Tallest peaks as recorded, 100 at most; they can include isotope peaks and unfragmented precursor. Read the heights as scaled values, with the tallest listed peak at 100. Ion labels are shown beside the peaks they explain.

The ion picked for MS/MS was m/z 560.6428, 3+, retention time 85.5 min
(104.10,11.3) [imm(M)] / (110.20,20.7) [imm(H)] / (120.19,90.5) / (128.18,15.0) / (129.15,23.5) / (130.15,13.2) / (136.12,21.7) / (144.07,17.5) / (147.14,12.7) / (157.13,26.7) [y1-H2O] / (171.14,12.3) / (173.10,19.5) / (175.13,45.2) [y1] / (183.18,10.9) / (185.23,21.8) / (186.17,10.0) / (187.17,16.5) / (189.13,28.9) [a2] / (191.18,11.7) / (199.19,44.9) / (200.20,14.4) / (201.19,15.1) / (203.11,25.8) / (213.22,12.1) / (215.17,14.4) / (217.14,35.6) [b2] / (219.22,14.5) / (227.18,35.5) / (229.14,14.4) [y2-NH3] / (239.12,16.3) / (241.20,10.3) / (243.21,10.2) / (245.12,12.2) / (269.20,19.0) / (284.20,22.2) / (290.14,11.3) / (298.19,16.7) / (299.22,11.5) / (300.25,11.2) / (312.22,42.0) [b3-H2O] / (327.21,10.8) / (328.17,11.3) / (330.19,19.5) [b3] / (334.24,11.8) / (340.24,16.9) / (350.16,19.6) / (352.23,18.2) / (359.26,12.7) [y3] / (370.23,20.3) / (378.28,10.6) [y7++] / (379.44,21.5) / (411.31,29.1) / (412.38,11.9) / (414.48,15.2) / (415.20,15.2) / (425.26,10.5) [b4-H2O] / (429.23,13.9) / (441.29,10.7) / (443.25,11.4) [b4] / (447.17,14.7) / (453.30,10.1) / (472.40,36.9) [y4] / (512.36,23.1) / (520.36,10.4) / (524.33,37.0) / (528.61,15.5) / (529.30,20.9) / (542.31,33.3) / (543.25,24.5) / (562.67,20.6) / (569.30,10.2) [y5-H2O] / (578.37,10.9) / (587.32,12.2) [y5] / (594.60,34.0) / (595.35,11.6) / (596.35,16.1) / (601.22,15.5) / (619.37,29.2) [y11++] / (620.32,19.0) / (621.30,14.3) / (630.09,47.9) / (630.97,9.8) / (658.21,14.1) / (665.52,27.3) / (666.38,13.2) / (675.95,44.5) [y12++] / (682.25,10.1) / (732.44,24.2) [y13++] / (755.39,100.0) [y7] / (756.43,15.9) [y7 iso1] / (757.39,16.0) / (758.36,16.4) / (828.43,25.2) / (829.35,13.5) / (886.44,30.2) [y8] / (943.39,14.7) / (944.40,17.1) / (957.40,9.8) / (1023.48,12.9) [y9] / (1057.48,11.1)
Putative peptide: DTLLLTHMPADLLAR [secure]
Mods: none; Calculated mass: 1678.9076 Da; Precursor error: -0.6 ppm; Cleavages seen: 10 of 14; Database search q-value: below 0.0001; Species: Salmonella phage

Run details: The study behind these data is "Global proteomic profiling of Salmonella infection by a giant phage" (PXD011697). The sample is from Salmonella phage SPN3US. The sample: material: cells; medium: M9CA medium with glucose. The peptides result from digestion with trypsin. Tandem mass spectra were obtained on Orbitrap Fusion Lumos. Expect fragment mass errors of up to 0.5 m/z.